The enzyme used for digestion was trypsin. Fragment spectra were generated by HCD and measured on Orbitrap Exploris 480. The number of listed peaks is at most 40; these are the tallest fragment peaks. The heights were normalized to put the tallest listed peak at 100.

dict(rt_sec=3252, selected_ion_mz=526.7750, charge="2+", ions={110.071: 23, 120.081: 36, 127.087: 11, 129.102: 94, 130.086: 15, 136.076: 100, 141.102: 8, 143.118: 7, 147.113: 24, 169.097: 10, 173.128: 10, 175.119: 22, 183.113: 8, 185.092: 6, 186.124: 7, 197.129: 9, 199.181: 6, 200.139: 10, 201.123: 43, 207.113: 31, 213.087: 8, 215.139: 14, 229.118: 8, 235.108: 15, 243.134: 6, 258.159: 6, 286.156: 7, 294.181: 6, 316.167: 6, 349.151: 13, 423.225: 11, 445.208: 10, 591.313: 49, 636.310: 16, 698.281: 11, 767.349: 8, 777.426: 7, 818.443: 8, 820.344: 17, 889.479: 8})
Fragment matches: y1 at 147.113; y3 at 423.225; y5 at 591.313; y7 at 818.443; y8 at 889.479; b2 at 235.108; b3 at 349.151; y1-18 at 129.102; y1-17 at 130.086; b4-17 at 445.208; a2 at 207.113; internal PA-28 at 141.102; internal PA at 169.097; internal PAF at 316.167; Imm-F at 120.081; Imm-Y at 136.076
Interpretation: YANIPAFEK
Conf.: 98%
Chemical formula: C50H73N11O14
Calculated mass: 1051.5338 Da
Share of listed intensity explained: 61%
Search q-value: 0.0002
Neutral mass: 1051.535 Da
Termini: one end was not made by the enzyme